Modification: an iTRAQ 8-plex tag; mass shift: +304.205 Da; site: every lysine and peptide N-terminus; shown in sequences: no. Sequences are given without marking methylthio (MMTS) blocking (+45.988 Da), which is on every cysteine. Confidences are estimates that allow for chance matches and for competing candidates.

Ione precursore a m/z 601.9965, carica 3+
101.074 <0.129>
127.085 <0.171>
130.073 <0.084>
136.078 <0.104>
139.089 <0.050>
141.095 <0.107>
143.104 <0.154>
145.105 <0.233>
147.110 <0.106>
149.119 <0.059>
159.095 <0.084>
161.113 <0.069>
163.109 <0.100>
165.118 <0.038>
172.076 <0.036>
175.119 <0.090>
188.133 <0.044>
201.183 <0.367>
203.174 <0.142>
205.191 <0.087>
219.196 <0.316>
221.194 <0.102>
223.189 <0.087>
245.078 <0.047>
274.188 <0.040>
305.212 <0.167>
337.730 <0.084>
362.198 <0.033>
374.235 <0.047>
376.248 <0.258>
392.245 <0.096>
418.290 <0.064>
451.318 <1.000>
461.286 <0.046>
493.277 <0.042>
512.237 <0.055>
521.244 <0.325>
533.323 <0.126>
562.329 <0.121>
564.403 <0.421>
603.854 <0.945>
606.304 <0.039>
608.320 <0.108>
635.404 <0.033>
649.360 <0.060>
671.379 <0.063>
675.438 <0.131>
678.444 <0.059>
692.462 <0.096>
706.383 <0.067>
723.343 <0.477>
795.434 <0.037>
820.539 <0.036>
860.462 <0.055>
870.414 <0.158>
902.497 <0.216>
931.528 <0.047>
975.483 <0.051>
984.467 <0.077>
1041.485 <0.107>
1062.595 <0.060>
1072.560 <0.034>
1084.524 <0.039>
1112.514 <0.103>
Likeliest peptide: STDDFNGAQLK
P(correct): 99%
Explained intensity: 34% | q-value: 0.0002 | Precursor neutral mass: 1802.968 Da | Order taken from the database: T2-D3
Fragment ions:
305.212  intact tag
392.245  b1
451.318  y1
564.403  y2
608.320  b3
675.438  y3-17
692.462  y3
723.343  b4
870.414  b5
984.467  b6
1041.485  b7
1084.524  a8
1112.514  b8

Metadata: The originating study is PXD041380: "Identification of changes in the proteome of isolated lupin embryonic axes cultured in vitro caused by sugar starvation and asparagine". Organisms in this study: Lupinus albus and Lupinus mutabilis. Sample conditions: material: embryonic axes; time: 96 h in vitro culture; medium: Heller medium. Digest: trypsin. Analysis was carried out on Q Exactive.